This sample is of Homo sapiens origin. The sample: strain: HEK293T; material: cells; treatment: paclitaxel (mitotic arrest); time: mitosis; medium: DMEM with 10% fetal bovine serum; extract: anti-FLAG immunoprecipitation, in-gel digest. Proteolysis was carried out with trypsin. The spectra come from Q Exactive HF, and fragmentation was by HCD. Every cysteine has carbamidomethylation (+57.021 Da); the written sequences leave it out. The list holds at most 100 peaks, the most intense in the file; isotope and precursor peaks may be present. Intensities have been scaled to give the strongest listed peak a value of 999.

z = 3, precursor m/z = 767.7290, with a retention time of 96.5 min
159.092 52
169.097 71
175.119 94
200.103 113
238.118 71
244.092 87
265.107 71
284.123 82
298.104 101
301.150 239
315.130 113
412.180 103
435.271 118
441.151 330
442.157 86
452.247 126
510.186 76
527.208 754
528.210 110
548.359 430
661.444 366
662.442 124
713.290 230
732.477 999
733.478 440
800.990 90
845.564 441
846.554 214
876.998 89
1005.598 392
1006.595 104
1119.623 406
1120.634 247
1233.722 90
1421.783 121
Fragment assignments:
y1+	175.119
y3+	435.271
y4+	548.359
y5+	661.444
y6+	732.477
y7+	845.564
y8+	1005.598
y9+	1119.623
b3+	284.123
b4+	412.180
b5+	527.208
b6+	713.290
b5-NH3+	510.186
internal PA	169.097
internal AQ	200.103
internal QD	244.092
internal TAQ	301.150
internal AQD	315.130
immonium W	159.092
b5+ isotope	528.210
y5+ isotope	662.442
y6+ isotope	733.478
y8+ isotope	1006.595
y9+ isotope	1120.634
Leading candidate: (pyro)-QTAQDWPATSLNCIAILFLR, confident, 99%
Precursor mass error: +1.2 ppm | Bond coverage: 12 of 19 | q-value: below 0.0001 | Protein: Small ribosomal subunit protein mS39 (PTCD3, Q96EY7) | Taxon: Homo sapiens | Order taken from the database: Q1-A3, P7-L11, F18-L19